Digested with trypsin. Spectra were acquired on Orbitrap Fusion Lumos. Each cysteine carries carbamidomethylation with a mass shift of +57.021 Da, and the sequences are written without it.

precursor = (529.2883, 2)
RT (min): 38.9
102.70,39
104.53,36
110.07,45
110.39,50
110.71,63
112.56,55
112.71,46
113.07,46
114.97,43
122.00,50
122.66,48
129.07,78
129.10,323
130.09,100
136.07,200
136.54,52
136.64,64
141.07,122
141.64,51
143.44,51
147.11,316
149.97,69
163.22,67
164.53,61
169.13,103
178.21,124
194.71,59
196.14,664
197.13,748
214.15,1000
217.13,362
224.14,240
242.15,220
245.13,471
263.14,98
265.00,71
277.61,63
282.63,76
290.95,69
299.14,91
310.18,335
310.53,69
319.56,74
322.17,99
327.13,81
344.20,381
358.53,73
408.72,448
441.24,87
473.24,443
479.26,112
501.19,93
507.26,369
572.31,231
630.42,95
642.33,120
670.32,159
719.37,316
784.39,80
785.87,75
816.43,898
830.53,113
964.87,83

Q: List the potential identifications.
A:
#1 QLPFVYYK (0.99)

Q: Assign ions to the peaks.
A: 129.10 = y1-H2O; 130.09 = y1-NH3; 136.07 = immonium Y; 147.11 = y1; 214.15 = a2; 217.13 = internal PF-CO; 224.14 = b2-H2O; 242.15 = b2; 245.13 = internal PF; 263.14 = internal VY; 299.14 = internal YY-CO; 310.18 = y2; 322.17 = b3-NH3; 327.13 = internal YY; 344.20 = internal PFV; 408.72 = y6^2; 473.24 = y3; 507.26 = internal PFVY; 572.31 = y4; 670.32 = internal PFVYY; 719.37 = y5; 816.43 = y6

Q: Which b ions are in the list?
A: b2.